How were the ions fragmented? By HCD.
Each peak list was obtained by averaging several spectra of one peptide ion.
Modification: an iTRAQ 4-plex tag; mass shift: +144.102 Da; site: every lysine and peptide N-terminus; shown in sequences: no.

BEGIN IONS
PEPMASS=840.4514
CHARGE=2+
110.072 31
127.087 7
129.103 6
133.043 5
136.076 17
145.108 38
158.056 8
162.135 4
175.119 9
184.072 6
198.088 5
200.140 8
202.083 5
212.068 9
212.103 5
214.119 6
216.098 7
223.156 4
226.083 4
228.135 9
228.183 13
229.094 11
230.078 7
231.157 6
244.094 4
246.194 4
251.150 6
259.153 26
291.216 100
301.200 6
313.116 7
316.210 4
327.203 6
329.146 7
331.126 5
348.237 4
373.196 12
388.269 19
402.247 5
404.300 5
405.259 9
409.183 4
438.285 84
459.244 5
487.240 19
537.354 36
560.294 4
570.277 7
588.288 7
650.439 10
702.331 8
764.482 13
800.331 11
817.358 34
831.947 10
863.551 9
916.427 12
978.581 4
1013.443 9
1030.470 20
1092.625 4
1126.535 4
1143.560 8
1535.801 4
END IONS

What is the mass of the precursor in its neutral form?
Result 1678.888 Da; calc: (m/z − 1.00728) × 2.

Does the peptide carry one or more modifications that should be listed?
None to report.

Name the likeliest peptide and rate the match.
NNNTNDVNIVFK - firm, 99%

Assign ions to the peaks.
291.216 y1 +K, 438.285 y2 +F, 537.354 y3 +V, 650.439 y4 +I, 764.482 y5 +N, 863.551 y6 +V, 978.581 y7 +D, 1092.625 y8 +N, 259.153 b1 +N, 373.196 b2 +N, 487.240 b3 +N, 588.288 b4 +T, 702.331 b5 +N, 817.358 b6 +D, 916.427 b7 +V, 1030.470 b8 +N, 1143.560 b9 +I, 570.277 b4-H2O, 800.331 b6-NH3, 1013.443 b8-NH3, 1126.535 b9-NH3, 231.157 a1, 459.244 a3, 560.294 a4, 831.947 precursor-NH3++, 198.088 internal NT-H2O, 200.140 internal NI-CO, 202.083 internal ND-CO, 214.119 internal VN, 216.098 internal NT, 228.135 internal NI, 229.094 internal NN, 230.078 internal ND, 313.116 internal TND-H2O, 327.203 internal VNI, 329.146 internal NDV, 331.126 internal TND, 145.108 tag ion

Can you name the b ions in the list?
b1, b2, b3, b4, b5, b6, b7, b8 and b9.

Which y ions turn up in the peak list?
y1, y2, y3, y4, y5, y6, y7 and y8.

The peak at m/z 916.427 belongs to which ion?
The m/z 916.427 peak is b7, meaning the first 7 residues (NNNTNDV), charge 1+.